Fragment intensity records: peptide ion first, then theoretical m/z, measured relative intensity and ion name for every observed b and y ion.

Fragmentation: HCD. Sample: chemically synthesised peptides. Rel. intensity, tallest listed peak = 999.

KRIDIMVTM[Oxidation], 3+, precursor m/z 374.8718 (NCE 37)
166.053: 827 "y1"
199.647: 18 "b3(2+)"
257.161: 125 "b4(2+)"
267.101: 159 "y2"
285.203: 63 "b2"
313.703: 77 "b5(2+)"
398.287: 58 "b3"
513.314: 999 "b4"
626.398: 502 "b5"
757.439: 473 "b6"
856.507: 35 "b7"

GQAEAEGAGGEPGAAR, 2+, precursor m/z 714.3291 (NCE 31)
175.119: 29 "y1"
186.087: 51 "b2"
246.156: 15 "y2"
257.124: 46 "b3"
374.215: 8 "y4"
386.167: 68 "b4"
457.204: 47 "b5"
471.267: 216 "y5"
586.247: 48 "b6"
600.310: 19 "y6"
643.268: 38 "b7"
657.331: 44 "y7"
714.353: 999 "y8"
785.390: 72 "y9"
842.411: 273 "y10"
957.391: 20 "b11"
971.454: 151 "y11"
1042.491: 130 "y12"
1171.534: 34 "y13"

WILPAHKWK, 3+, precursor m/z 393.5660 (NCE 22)
147.113: 41 "y1"
299.677: 54 "y4(2+)"
300.171: 114 "b2"
333.192: 42 "y2"
335.195: 15 "y5(2+)"
359.705: 6 "b6(2+)"
383.722: 952 "y6(2+)"
413.255: 13 "b3"
423.753: 3 "b7(2+)"
440.264: 999 "y7(2+)"
461.287: 57 "y3"
496.806: 524 "y8(2+)"
510.307: 8 "b4"
516.793: 67 "b8(2+)"
581.345: 5 "b5"
598.346: 48 "y4"
669.383: 43 "y5"
766.436: 256 "y6"
846.498: 5 "b7"
879.520: 6 "y7"

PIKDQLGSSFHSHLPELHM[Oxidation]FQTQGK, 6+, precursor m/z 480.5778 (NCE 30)
147.113: 443 "y1"
204.134: 951 "y2"
211.144: 246 "b2"
332.193: 344 "y3"
348.208: 165 "b6(2+)"
433.241: 999 "y4"
444.552: 449 "y11(3+)"
454.266: 116 "b4"
478.909: 779 "b13(3+)"
496.735: 142 "y8(2+)"
561.299: 378 "y5"
591.969: 497 "b16(3+)"
605.814: 148 "b11(2+)"
629.664: 168 "b17(3+)"
649.330: 574 "b12(2+)"
666.324: 925 "y11(2+)"
708.367: 477 "y6"
717.860: 833 "b13(2+)"
774.402: 402 "b14(2+)"
791.396: 175 "y13(2+)"
887.450: 217 "b16(2+)"

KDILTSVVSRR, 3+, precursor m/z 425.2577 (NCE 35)
175.119: 160 "y1"
209.630: 4 "y3(2+)"
244.129: 43 "b2"
259.164: 11 "y4(2+)"
308.698: 19 "y5(2+)"
331.220: 7 "y2"
352.214: 52 "y6(2+)"
357.213: 28 "b3"
402.738: 171 "y7(2+)"
418.252: 42 "y3"
459.280: 360 "y8(2+)"
515.822: 479 "y9(2+)"
517.320: 37 "y4"
573.336: 999 "y10(2+)"
616.389: 19 "y5"
658.377: 10 "b6"
703.421: 41 "y6"
804.469: 57 "y7"
856.514: 11 "b8"
917.553: 21 "y8"

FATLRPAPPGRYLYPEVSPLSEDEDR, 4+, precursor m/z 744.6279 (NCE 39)
175.119: 496 "y1"
219.113: 115 "b2"
290.146: 211 "y2"
320.160: 84 "b3"
379.221: 12 "b7(2+)"
419.188: 318 "y3"
427.748: 19 "b8(2+)"
480.717: 180 "y8(2+)"
524.233: 29 "y9(2+)"
534.215: 192 "y4"
582.835: 104 "b11(2+)"
589.346: 151 "b5"
663.258: 137 "y5"
664.367: 39 "b12(2+)"
720.909: 166 "b13(2+)"
750.290: 897 "y6"
757.436: 117 "b7"
802.441: 509 "b14(2+)"
850.967: 44 "b15(2+)"
863.374: 384 "y7"
915.489: 999 "b16(2+)"
919.800: 37 "y24(3+)"
951.541: 145 "b9"
960.427: 546 "y8"
965.023: 94 "b17(2+)"
1008.539: 125 "b18(2+)"
1047.459: 153 "y9"
1061.508: 29 "y18(2+)"
1146.527: 41 "y10"
1372.623: 24 "y12"

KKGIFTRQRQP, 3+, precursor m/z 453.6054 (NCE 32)
116.071: 46 "y1"
129.102: 341 "b2(2+)"
257.197: 15 "b2"
416.264: 9 "b7(2+)"
466.757: 28 "y7(2+)"
523.299: 33 "y8(2+)"
528.289: 22 "y4"
551.809: 919 "y9(2+)"
615.857: 999 "y10(2+)"

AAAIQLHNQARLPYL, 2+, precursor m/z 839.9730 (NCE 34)
132.102: 44 "y1"
143.081: 323 "b2"
214.119: 677 "b3"
327.203: 334 "b4"
392.218: 177 "y3"
455.261: 185 "b5"
556.304: 300 "y9(2+)"
568.345: 101 "b6"
587.826: 177 "b11(2+)"
644.368: 74 "b12(2+)"
661.403: 123 "y5"
705.404: 85 "b7"
732.440: 203 "y6"
733.417: 96 "y12(2+)"
768.936: 68 "y13(2+)"
774.426: 94 "b14(2+)"
860.499: 329 "y7"
974.542: 703 "y8"
1111.601: 999 "y9"
1174.644: 91 "b11"
1224.685: 581 "y10"
1352.743: 522 "y11"
1465.827: 70 "y12"

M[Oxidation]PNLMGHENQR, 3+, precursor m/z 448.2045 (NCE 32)
175.119: 777 "y1"
245.095: 51 "b2"
303.178: 64 "y2"
342.165: 443 "y5(2+)"
370.675: 683 "y6(2+)"
417.220: 490 "y3"
436.196: 551 "y7(2+)"
492.738: 262 "y8(2+)"
546.263: 999 "y4"
549.759: 217 "y9(2+)"
598.285: 300 "y10(2+)"
683.322: 178 "y5"
740.343: 513 "y6"
871.384: 300 "y7"
984.468: 46 "y8"

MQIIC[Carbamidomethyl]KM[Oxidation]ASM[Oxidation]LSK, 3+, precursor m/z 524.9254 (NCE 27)
147.113: 92 "y1"
234.145: 47 "y2"
260.106: 515 "b2"
373.190: 107 "b3"
387.704: 15 "b6(2+)"
464.236: 58 "y8(2+)"
494.264: 48 "y4"
544.251: 294 "y9(2+)"
581.296: 56 "y5"
600.793: 487 "y10(2+)"
652.333: 77 "y6"
657.335: 999 "y11(2+)"
721.364: 282 "y12(2+)"
799.369: 79 "y7"
927.464: 41 "y8"
1087.495: 28 "y9"